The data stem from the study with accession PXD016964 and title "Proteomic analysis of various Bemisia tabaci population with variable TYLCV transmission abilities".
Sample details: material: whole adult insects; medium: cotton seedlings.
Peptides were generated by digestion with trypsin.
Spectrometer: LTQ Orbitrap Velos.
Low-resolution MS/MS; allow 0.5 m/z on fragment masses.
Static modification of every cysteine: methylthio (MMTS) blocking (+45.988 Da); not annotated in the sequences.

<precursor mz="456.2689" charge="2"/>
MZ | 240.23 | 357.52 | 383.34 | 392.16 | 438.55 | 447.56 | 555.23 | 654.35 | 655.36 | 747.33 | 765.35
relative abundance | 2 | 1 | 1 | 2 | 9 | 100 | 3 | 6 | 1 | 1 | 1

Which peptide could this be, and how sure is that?
EKVTAVHK, secure, 99%

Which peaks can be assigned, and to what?
555.23 -> y5; 654.35 -> y6; 240.23 -> b2-H2O; 447.56 -> precursor-H2O(2+); 655.36 -> y6 iso1

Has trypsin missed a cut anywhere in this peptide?
missed=1; after K2.